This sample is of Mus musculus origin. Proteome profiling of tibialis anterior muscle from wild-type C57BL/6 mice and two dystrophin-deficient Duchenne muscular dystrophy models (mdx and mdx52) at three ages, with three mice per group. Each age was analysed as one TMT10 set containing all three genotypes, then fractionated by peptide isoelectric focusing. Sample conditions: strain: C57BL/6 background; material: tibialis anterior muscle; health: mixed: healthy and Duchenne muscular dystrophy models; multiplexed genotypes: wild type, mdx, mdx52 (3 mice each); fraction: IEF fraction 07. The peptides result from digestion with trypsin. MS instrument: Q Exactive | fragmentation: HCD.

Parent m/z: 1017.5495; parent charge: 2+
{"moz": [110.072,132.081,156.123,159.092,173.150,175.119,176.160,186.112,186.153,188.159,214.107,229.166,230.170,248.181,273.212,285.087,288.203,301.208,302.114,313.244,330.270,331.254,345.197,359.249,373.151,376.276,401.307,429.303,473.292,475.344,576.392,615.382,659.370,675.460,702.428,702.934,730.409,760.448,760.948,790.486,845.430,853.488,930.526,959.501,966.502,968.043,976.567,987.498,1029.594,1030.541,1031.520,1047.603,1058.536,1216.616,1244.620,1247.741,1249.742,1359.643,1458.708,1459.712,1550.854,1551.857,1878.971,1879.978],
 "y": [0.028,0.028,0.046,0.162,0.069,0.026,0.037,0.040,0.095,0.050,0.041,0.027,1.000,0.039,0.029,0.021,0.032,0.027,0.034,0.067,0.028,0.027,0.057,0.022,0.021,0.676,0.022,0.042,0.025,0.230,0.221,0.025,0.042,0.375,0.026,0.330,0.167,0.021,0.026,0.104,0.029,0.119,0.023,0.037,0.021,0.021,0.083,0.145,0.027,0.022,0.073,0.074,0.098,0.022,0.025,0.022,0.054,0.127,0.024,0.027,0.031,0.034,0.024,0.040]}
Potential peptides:
* [+229.1629]-LDWDK[+100.0160]AWDVTVK[+229.1629] (90%)
Modified residues: a TMT 6/10/11-plex tag on the N-terminus, succinylation on K5 and a TMT 6/10/11-plex tag on K12 | Chemical formula: C89[13C]8H146N18[15N]2O27 | Theoretical neutral mass: 2033.0875 Da | Precursor error: -1.5 ppm | Intensity explained: 64% | Cleavages seen: 7 of 11 | Measured neutral mass: 2033.084 Da
Labelled peaks: 159.092 = imm. W; 230.170 = intact tag; 302.114 = internal-DW; 359.249 = y1-NH3; 373.151 = internal-AWD; 376.276 = y1; 475.344 = y2; 576.392 = y3; 675.460 = y4; 790.486 = y5; 959.501 = a5; 976.567 = y6; 987.498 = b5; 1029.594 = y7-H2O; 1030.541 = a6; 1047.603 = y7; 1058.536 = b6; 1216.616 = a7; 1244.620 = b7; 1359.643 = b8; 1458.708 = b9; 1459.712 = b9 iso1